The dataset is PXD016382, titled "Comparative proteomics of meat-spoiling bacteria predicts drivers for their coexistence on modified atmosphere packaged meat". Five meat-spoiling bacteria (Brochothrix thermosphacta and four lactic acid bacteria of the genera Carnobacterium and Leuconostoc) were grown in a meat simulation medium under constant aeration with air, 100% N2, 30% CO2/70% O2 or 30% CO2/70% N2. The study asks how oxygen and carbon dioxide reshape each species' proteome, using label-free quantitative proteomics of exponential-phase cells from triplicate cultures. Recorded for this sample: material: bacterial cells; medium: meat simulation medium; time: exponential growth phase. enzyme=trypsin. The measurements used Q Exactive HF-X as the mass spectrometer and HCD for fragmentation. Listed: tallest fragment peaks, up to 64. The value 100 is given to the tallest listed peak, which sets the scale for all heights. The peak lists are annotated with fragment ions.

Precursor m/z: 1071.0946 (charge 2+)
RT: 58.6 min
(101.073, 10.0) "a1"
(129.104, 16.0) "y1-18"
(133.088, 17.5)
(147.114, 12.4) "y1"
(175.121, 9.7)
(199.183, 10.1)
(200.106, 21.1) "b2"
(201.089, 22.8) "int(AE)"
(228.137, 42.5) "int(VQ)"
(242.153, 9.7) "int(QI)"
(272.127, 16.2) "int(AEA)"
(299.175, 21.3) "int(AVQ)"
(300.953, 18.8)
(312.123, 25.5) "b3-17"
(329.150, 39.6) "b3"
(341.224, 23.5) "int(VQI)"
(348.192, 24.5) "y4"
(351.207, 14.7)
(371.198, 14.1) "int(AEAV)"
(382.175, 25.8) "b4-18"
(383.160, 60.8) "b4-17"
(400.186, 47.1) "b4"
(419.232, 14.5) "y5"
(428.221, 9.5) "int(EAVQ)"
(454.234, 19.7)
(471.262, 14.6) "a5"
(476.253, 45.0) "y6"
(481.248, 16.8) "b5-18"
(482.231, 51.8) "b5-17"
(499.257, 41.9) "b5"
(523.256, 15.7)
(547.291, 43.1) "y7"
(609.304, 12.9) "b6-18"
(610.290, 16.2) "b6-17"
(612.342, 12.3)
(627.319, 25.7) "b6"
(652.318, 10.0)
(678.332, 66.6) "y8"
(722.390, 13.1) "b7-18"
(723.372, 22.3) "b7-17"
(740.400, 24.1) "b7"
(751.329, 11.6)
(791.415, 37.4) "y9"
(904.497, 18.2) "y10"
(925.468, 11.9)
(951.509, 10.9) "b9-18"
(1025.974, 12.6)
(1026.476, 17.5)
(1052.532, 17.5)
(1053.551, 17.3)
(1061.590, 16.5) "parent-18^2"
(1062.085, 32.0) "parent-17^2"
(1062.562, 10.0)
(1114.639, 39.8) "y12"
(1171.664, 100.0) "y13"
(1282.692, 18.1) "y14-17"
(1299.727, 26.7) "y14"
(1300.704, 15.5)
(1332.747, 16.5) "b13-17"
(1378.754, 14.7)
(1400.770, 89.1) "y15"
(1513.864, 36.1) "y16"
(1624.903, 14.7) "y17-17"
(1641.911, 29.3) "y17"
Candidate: QAEAVQITQGPLLIMAGAGSGK selected as M+1
Certainty: 0.90
PTMs: none